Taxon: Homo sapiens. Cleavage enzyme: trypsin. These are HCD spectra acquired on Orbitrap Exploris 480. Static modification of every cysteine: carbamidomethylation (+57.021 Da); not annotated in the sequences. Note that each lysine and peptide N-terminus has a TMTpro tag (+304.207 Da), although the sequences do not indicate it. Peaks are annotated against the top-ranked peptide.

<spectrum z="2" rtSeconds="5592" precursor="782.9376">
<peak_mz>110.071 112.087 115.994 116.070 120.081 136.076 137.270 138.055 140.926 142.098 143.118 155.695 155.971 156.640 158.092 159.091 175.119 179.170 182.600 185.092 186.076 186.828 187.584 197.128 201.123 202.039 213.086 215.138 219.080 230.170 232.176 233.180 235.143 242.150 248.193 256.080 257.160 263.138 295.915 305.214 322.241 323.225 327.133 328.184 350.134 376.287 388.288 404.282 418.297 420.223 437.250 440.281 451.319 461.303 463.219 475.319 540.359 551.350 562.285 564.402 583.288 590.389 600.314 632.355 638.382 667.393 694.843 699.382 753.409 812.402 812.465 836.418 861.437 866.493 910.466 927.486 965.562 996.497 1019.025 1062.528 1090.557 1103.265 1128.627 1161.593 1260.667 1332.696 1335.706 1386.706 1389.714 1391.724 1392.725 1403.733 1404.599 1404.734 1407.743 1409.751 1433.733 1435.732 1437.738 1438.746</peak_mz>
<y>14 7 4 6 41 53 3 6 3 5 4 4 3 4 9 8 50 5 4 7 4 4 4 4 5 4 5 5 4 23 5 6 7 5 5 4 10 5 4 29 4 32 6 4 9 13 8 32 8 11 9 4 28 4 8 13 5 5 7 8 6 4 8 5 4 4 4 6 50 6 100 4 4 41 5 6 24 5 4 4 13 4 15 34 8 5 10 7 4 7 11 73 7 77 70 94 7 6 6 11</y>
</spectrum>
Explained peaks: 812.47 (y6+) | 136.08 (Y immonium) | 175.12 (y1+) | 753.41 (b4+) | 866.49 (b5+) | 1161.59 (y9+) | 404.28 (b1+) | 305.21 (cleaved tag) | 965.56 (b6+) | 1128.63 (b7+) | 475.32 (b2+) | 376.29 (a1+) | 1090.56 (y8+) | 420.22 (y3-NH3+) | 257.16 (y2-NH3+) | 350.13 (internal AYD) | 158.09 (y1-NH3+) | 437.25 (y3+) | 463.22 (internal AYDL) | 600.31 (y4+) | 112.09 (R-NH3 immonium) | 583.29 (y4-NH3+) | 927.49 (y7+) | 699.38 (y5+) | 910.47 (y7-NH3+) | 638.38 (b3+) | 328.18 (internal DLV)
Top candidate: VAYDLVYYVR - very high
Modifications: only the fixed ones
Elemental formula: C69[13C]7H114N14[15N]2O19
Calculated mass: 1563.8622 Da
Backbone bonds with an ion: 8 of 9
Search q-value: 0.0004
Protein match: IgGFc-binding protein (FCGBP, Q9Y6R7)
Observed mass: 1563.861 Da
Residues whose order the peaks leave open: Y8-V9